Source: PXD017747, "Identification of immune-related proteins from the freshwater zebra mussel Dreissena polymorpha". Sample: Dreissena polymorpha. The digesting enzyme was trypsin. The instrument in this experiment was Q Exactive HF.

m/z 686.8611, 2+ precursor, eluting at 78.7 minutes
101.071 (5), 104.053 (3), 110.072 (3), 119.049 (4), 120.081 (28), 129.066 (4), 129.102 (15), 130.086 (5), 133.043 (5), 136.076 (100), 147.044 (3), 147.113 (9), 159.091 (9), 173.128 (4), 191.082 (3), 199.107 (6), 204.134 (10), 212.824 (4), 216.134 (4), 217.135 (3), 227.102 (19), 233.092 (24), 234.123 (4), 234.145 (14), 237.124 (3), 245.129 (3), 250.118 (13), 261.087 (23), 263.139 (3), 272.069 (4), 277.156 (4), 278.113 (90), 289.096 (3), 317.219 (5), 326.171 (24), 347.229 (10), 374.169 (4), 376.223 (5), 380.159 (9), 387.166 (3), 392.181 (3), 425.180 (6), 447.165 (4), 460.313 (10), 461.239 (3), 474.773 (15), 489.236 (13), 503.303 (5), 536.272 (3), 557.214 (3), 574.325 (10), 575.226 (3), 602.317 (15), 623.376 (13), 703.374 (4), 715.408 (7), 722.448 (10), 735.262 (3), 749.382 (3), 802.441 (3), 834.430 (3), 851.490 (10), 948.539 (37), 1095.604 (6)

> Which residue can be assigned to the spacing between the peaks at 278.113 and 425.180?
Taking the difference yields 147.067, in agreement with phenylalanine (F), residue mass 147.068.

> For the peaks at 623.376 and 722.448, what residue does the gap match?
A residue mass of 99.068, that of valine (V), matches the observed gap of 99.072.

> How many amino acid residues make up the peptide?
Length: 11 residues.

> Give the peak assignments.
- y1 +K, 147.11
- y2 +S, 234.15
- y3 +L, 347.23
- y4 +L, 460.31
- y5 +Y, 623.38
- y6 +V, 722.45
- y7 +E, 851.49
- y8 +P, 948.54
- y8^2, 474.77
- y9 +F, 1095.60
- b2 +YN, 278.11
- b3 +F, 425.18
- y1-18, 129.10
- y1-17, 130.09
- y2-18, 216.13
- b2-17, 261.09
- a2, 250.12
- PE-28 internal, 199.11
- FP-28 internal, 217.14
- PE internal, 227.10
- FP internal, 245.13
- VY internal, 263.14
- YL internal, 277.16
- PEV internal, 326.17
- FPE internal, 374.17
- VYL internal, 376.22
- EVY internal, 392.18
- PEVY internal, 489.24
- PEVYL internal, 602.32
- immonium F, 120.08
- immonium Y, 136.08

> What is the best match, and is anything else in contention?
  YNFPEVYLLSK | secure, 99%